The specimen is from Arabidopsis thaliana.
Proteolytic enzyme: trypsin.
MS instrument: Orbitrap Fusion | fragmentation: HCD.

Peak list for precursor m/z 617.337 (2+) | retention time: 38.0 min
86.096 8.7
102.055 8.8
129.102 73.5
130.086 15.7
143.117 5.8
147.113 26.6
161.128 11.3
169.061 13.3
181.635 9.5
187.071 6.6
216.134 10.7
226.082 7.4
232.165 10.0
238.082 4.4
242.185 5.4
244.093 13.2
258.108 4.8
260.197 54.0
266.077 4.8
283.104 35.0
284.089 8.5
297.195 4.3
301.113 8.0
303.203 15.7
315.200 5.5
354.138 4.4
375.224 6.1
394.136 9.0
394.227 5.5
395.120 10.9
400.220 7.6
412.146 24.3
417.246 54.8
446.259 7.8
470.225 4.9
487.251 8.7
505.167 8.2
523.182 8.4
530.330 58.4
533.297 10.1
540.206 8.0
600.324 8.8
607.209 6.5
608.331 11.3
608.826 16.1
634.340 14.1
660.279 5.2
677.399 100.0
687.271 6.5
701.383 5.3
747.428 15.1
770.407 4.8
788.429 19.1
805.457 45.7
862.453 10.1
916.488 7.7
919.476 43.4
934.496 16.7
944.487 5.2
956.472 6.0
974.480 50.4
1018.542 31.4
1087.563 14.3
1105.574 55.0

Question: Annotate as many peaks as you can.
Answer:
86.10  L/I immonium
129.10  y1-H2O
130.09  y1-NH3
147.11  y1
187.07  internal AD
216.13  b2
242.19  y2-H2O
260.20  y2
297.20  b3-H2O
315.20  b3
375.22  y3
446.26  y4
470.23  b5-NH3
487.25  b5
533.30  y5
608.33  parent-H2O^2+
608.83  parent-NH3^2+
634.34  y6
701.38  b7
747.43  y7
770.41  b8-H2O
862.45  y8
919.48  y9
956.47  b10-H2O
974.48  b10
1018.54  y10
1087.56  b11
1105.57  y11

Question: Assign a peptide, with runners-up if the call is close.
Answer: KSVGDLTSADLK (0.99)

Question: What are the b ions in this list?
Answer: b2, b3, b5, b7, b10 and b11.

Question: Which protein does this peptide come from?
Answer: Phosphoglycerate kinase 1, chloroplastic (PGK1, Q9LD57), residues 80 to 91.

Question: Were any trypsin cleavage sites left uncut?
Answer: 1, after K1.